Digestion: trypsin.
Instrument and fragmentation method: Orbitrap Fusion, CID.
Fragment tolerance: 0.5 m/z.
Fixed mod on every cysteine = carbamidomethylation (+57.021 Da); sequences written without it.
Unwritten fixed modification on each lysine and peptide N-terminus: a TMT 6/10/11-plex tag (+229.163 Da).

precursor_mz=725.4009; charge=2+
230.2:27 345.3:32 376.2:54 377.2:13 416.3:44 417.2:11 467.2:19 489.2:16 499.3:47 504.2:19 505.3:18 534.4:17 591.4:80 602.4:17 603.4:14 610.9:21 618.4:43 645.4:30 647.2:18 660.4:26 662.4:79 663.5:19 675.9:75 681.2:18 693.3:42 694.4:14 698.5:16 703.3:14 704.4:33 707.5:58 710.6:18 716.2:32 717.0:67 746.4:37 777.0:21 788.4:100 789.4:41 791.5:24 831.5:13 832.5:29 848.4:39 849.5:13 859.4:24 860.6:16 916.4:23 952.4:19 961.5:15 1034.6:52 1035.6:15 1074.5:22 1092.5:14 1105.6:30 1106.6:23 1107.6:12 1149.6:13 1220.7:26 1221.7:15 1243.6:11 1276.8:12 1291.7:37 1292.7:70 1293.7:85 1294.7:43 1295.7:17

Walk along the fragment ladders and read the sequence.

The precursor at m/z 725.4009, charge 2+, has a neutral mass of 1448.787 Da.

y ladder from the C-terminus, baseline water + proton = 19.018:
y1 376.2: +357.2 = K(+229.16)
y2 504.2: +128.0 = Q
y3 591.4: +87.2 = S
y4 704.4: +113.0 = L/I
y5 832.5: +128.1 = Q
y6 961.5: +129.0 = E
y8 1105.6: +144.1 = possibly G + S
MH+ minus the last y ion: 344.2 = D with the terminal +229.16

b series read N-terminus first; origin at a proton (1.007):
b1 345.3: +344.3 = D with the terminal +229.16
b3 489.2: +143.9 = possibly G + S
b4 618.4: +129.2 = E
b5 746.4: +128.0 = Q
b6 859.4: +113.0 = L/I
b8 1074.5: +215.1 = possibly N + T, or Q + S
From the last b ion up to MH+ less water: 357.3 = K(+229.16)

These singly charged ions give only part of the sequence: D(143.9 Da)EQLSQK. L stands for leucine or isoleucine, which have the same mass.

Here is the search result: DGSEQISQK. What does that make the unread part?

143.9: GS, 144.053 by calculation
Peptide mass: 1448.788 Da (calculated).

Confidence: 99%
Assignments: 345.3: b(1), 376.2: y(1), 377.2: y(1)+i, 489.2: b(3), 504.2: y(2), 591.4: y(3), 618.4: b(4), 704.4: y(4), 716.2: precursor-H2O^2, 746.4: b(5), 832.5: y(5), 859.4: b(6), 860.6: b(6)+i, 961.5: y(6), 1074.5: b(8), 1105.6: y(8), 1106.6: y(8)+i